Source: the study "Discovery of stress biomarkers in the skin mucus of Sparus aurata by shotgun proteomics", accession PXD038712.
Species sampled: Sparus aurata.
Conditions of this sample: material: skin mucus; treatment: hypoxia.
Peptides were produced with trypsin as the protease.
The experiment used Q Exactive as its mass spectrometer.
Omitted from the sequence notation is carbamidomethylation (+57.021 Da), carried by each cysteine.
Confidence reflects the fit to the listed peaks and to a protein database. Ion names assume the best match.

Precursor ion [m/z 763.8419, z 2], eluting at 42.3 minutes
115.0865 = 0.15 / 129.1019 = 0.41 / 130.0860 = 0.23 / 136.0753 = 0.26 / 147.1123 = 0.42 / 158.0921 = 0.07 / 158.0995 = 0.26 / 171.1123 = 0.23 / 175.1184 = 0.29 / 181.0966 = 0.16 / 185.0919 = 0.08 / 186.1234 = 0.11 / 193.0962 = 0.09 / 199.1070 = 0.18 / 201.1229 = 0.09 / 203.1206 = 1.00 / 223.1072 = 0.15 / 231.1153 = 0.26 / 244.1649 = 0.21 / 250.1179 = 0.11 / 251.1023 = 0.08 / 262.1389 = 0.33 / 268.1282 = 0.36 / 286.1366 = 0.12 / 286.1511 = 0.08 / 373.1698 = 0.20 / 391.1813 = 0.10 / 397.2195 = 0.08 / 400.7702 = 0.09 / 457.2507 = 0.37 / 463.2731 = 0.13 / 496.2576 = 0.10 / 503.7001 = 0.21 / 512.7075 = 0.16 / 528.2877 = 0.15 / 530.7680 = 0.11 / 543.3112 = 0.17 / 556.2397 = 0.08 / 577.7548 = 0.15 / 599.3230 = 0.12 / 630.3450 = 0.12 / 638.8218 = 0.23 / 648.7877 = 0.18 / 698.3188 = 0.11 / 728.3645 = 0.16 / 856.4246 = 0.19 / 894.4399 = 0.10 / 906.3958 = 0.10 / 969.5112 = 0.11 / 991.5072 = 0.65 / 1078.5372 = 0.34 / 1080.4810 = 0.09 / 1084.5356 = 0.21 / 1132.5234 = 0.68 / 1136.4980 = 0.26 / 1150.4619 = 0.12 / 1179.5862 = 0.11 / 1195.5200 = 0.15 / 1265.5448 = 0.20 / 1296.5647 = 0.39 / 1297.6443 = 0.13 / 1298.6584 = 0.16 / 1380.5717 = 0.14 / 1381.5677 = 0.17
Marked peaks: y1-H2O = 129.1019; y1-NH3 = 130.0860; y1 = 147.1123; a2 = 203.1206; b2 = 231.1153; y2 = 262.1389; y3-H2O = 373.1698; y3 = 391.1813; y11++ = 648.7877; y12++ = 698.3188; y9 = 1080.4810; b10 = 1136.4980; y10 = 1195.5200; b11 = 1265.5448; y11 = 1296.5647; b12 = 1380.5717; b12 iso1 = 1381.5677
Proposed sequence: MVTDAERFADEDK 99%
Elemental formula: C63H99N17O25S | Monoisotopic mass: 1525.6719 Da | Precursor mass error: -1.7 ppm | Share of listed intensity explained: 35% | Cleavages seen: 7 of 12 | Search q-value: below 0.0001 | Protein: Endoplasmic reticulum chaperone BIP (HSPA5, A0A671V0X6) | Protein's organism: Sparus aurata | Order not fixed by the main ion series: A5-D10